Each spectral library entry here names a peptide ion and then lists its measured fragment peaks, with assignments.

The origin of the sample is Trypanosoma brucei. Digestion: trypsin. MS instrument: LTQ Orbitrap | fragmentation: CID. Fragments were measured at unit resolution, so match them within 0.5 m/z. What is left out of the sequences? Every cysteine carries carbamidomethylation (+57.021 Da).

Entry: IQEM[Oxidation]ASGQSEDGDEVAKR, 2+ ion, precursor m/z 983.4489
435.00 = 1.1
439.67 = 1.0
473.28 = 1.0
518.34 = 1.5
602.46 = 5.6 "y5"
603.34 = 1.4 "y5 iso1"
680.71 = 1.2
696.53 = 1.3
717.54 = 2.2 "y6"
766.66 = 3.4
774.50 = 24.2 "y7"
775.49 = 4.7 "y7 iso1"
822.10 = 5.2
822.76 = 2.6
831.39 = 3.2
846.17 = 1.3
850.77 = 1.1
857.07 = 1.8
863.32 = 2.9 "y16 2+"
870.57 = 1.6
889.69 = 2.8 "y8"
913.01 = 2.4
921.69 = 1.6
925.89 = 1.1
927.06 = 1.4
934.32 = 2.9
942.66 = 12.1
943.56 = 1.4
951.69 = 100.0
953.77 = 2.8
957.37 = 2.5
959.63 = 1.0
965.64 = 4.8
966.29 = 1.5
1013.52 = 1.2
1105.43 = 3.3 "y10"
1106.43 = 1.5 "y10 iso1"
1128.36 = 2.7
1129.48 = 1.2
1185.16 = 1.6
1192.56 = 5.2 "b11"
1193.55 = 1.3 "b11 iso1"
1216.24 = 4.6
1233.63 = 1.1
1273.11 = 1.4
1290.69 = 1.3
1342.90 = 2.3
1364.53 = 1.9
1377.46 = 4.8
1448.78 = 1.8
1534.55 = 2.4
1592.87 = 1.2
1596.00 = 1.2
1774.59 = 1.3
1793.00 = 1.3
Chance of being right: 99%

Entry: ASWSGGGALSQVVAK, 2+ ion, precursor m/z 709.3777
218.23 = 8.3 "y2"
317.31 = 17.5 "y3"
327.23 = 16.2 "b3-H2O"
414.14 = 10.5 "b4-H2O"
416.57 = 14.1
424.83 = 11.0
482.25 = 7.2
489.22 = 12.8 "b5"
528.25 = 10.9 "b6-H2O"
544.33 = 18.6 "y5"
585.19 = 18.5 "b7-H2O"
594.81 = 20.3
595.46 = 13.2
621.31 = 21.6
622.04 = 7.4
628.75 = 12.2
630.59 = 100.0 "y13 2+"
631.46 = 82.7
632.34 = 11.7
640.71 = 15.3
645.17 = 24.0
646.71 = 9.9
656.34 = 30.4 "b8-H2O"
657.26 = 19.6
660.35 = 8.3
673.47 = 27.0
674.42 = 16.1
683.12 = 8.4
684.88 = 17.5
691.22 = 54.2
691.96 = 34.9
695.67 = 9.8
697.40 = 21.1
700.46 = 14.9 "prec-H2O 2+"
744.52 = 54.2 "y7"
768.08 = 9.2
769.28 = 35.7 "b9-H2O"
770.38 = 15.9 "b9-H2O iso1"
773.63 = 39.1
774.66 = 8.0
787.45 = 28.4 "b9"
804.07 = 19.6
815.43 = 20.9 "y8"
816.44 = 9.4 "y8 iso1"
856.41 = 16.6 "b10-H2O"
872.47 = 22.9 "y9"
873.72 = 9.1
875.42 = 7.6
902.54 = 27.0
903.56 = 17.6
929.17 = 38.0
929.82 = 29.7
930.71 = 7.6
957.55 = 8.8
977.58 = 7.9
986.57 = 57.8 "y11"
987.59 = 18.4 "y11 iso1"
1065.82 = 8.8
1073.62 = 53.4 "y12"
1101.53 = 28.6 "b12"
1183.46 = 13.6
1200.49 = 37.5 "b13"
1201.46 = 13.7 "b13 iso1"
1271.43 = 21.3
Chance of being right: 99%